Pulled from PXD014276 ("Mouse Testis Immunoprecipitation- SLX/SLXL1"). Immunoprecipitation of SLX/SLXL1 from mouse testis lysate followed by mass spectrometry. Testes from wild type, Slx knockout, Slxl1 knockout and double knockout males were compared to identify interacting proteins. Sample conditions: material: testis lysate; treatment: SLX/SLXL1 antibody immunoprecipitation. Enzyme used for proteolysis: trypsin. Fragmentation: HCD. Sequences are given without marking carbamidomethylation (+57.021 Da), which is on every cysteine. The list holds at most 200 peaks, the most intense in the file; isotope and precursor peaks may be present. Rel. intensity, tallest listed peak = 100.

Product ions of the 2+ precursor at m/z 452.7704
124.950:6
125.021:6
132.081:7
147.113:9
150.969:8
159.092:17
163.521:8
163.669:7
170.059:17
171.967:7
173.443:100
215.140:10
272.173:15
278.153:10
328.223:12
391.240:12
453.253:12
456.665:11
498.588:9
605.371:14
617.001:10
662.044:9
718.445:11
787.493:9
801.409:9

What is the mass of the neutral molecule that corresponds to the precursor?
Subtract 1.00728 from the m/z and multiply the result by 2: 903.526 Da.

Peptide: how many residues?
Residue count: 7.

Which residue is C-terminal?
Lysine, symbol K.

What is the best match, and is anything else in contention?
WITLLMK
Match confidence: near certain, 99%

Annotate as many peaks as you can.
147.113 y1, 278.153 y2, 391.240 y3, 605.371 y5, 718.445 y6, 272.173 a2, 328.223 int ITL, 159.092 immonium W

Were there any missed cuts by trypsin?
No missed cleavages.

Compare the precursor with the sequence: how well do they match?
The theoretical value, m/z 452.7699, yields a relative error of +1.2 ppm.